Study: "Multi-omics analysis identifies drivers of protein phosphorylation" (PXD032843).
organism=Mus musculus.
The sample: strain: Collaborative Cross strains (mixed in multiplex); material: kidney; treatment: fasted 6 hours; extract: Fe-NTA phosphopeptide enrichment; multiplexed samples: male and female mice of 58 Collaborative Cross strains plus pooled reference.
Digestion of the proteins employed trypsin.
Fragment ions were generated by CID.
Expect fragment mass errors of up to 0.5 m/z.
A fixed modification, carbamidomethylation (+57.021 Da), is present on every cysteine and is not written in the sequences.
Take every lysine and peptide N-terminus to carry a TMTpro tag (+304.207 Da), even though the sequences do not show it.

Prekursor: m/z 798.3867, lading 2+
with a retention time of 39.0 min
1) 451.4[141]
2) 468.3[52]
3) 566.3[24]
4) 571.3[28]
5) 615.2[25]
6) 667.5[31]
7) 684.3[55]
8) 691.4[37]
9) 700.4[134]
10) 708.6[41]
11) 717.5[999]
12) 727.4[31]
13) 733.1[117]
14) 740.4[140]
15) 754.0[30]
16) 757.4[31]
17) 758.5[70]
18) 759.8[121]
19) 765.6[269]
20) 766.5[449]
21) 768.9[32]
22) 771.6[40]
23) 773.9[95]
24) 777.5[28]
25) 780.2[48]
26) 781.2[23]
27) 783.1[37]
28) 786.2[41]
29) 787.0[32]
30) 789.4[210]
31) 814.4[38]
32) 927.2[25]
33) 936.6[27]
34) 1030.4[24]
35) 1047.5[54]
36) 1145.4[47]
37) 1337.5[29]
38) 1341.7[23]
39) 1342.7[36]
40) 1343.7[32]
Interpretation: YM[+15.9949]S[+79.9663]FTDK (0.90)
PTMs: oxidation on M2 and phosphorylation on S3 | Molecular formula: C56[13C]14H109N10[15N]4O23PS | Calculated mass: 1594.7599 Da | Precursor error: -0.7 ppm | Bond coverage: 6 of 6 | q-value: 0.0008 | Source protein: Serine/threonine-protein kinase PAK 1 (Pak1, O88643) | Organism: Mus musculus
Interpreted peaks:
* 451.4 = y1
* 468.3 = b1
* 566.3 = y2
* 615.2 = b2
* 667.5 = y3
* 684.3 = b3-H3PO4
* 789.4 = parent-H2O^2
* 814.4 = y4
* 1047.5 = b6-H3PO4
* 1145.4 = b6